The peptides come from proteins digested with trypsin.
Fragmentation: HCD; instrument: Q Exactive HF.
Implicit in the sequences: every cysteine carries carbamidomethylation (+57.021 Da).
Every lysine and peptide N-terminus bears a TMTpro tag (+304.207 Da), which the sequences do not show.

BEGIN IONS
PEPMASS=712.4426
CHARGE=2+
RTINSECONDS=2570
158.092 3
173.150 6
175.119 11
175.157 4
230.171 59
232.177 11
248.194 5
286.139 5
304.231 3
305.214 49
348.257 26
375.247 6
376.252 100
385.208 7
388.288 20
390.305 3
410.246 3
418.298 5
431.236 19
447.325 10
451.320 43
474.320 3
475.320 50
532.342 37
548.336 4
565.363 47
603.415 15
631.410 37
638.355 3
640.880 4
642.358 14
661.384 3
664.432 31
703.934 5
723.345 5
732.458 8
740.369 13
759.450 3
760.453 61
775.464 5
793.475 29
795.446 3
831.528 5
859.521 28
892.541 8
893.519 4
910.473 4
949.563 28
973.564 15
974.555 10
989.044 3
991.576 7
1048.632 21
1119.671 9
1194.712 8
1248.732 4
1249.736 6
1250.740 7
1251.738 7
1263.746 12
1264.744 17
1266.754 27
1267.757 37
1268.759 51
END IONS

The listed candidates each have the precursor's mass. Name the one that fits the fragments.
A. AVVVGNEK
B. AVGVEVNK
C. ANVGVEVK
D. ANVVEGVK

Which one? B, AVGVEVNK.

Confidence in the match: very strong
Assigned peaks: 451.320: y1 | 565.363: y2 | 664.432: y3 | 793.475: y4 | 892.541: y5 | 949.563: y6 | 1048.632: y7 | 376.252: b1 | 475.320: b2 | 532.342: b3 | 631.410: b4 | 760.453: b5 | 859.521: b6 | 973.564: b7 | 548.336: y2-NH3 | 775.464: y4-H2O | 348.257: a1 | 447.325: a2 | 603.415: a4 | 732.458: a5 | 831.528: a6 | 703.934: prec-NH3++ | 286.139: internal GVE | 385.208: internal VGVE | 305.214: tag ion